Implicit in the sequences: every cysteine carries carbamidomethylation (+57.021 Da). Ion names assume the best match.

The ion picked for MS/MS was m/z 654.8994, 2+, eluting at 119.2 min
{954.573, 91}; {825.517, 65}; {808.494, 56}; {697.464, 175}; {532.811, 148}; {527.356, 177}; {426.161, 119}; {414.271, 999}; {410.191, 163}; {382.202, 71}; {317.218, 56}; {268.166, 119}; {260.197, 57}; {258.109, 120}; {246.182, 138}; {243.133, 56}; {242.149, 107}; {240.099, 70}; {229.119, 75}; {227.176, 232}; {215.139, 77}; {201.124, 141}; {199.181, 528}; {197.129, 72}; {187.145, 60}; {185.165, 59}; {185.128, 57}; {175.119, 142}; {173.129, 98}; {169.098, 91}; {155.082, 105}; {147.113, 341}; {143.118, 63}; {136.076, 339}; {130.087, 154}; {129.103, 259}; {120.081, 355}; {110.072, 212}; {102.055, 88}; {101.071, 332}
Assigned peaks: imm Q (101.071); imm E (102.055); y1-18 (129.103); y1-17 (130.087); y1 (147.113); internal-PG (155.082); a2 (199.181); b2 (227.176); internal-QE-18 (240.099); internal-LQ (242.149); internal-QE (258.109); y2 (260.197); internal-IPG (268.166); y3 (317.218); y4 (414.271); y5 (527.356); y10-18(2+) (532.811); y7 (697.464); y8-17 (808.494); y8 (825.517)
Call: LLQEQGIIPGIK
Assignment confidence: very strong
Mods: none
Elemental formula: C60H105N15O17
Calculated mass: 1307.7813 Da
Protein match: Fructose-bisphosphate aldolase 1 (aldo-1, P54216)
Observed mass: 1307.784 Da
Peptide ends: one end was not made by the enzyme
Order not shown by the fragments: Q3-E4, G6-I7

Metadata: Species listed for the study: Caenorhabditis elegans and Homo sapiens. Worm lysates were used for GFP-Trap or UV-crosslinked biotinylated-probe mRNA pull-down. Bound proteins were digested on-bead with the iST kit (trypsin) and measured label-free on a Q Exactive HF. Protease for the digest: trypsin. Fragment spectra were generated by HCD and measured on Q Exactive HF.